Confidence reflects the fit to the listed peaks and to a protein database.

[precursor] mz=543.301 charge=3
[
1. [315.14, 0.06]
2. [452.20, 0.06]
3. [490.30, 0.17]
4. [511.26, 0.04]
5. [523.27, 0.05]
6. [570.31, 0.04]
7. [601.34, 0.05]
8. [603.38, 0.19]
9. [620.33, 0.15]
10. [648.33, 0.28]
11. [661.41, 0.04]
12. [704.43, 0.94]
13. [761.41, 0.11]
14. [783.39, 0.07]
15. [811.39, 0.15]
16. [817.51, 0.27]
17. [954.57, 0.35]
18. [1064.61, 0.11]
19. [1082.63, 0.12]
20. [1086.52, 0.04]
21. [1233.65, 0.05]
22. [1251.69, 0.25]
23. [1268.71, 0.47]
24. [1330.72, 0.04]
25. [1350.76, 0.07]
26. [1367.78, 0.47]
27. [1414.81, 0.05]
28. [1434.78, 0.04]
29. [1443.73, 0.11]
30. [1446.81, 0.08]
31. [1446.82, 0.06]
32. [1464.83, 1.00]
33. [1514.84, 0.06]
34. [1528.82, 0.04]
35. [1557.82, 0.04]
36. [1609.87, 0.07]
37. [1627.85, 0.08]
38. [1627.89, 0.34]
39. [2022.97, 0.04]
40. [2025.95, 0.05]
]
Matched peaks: 490.30 = y4, 603.38 = y5, 704.43 = y6, 817.51 = y7, 954.57 = y8, 1082.63 = y9, 1268.71 = y10, 1367.78 = y11, 1464.83 = y12, 811.39 = b6, 620.33 = b10(2+), 1064.61 = y9-H2O, 1251.69 = y10-NH3, 1350.76 = y11-NH3, 1446.82 = y12-H2O, 783.39 = a6, 1627.89 = prec, 315.14 = int. WQ, 452.20 = int. WQH, 511.26 = int. PVWQ, 648.33 = int. PVWQH, 761.41 = int. PVWQHI
Candidate: YPVWQHITLTTLR (prob. 99%)
Formula: C77H118N20O19; Calculated monoisotopic mass: 1626.8882 Da; Share of listed intensity explained: 86%; Bond coverage: 10 of 12; Protein's organism: Mus musculus; Precursor neutral mass: 1626.881 Da; Peptide ends: one end was not made by the enzyme

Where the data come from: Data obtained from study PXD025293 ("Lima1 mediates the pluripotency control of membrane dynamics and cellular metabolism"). The specimen is from Mus musculus. Conditions of this sample: treatment: proximity-dependent biotinylation of Lima1 interactors; extract: anti-biotin antibody enrichment of biotinylated peptides. Cleaved with trypsin. These spectra were measured on timsTOF Pro. The peak lists were processed by MaxQuant, which moves fragments of known charge to their 1+ m/z.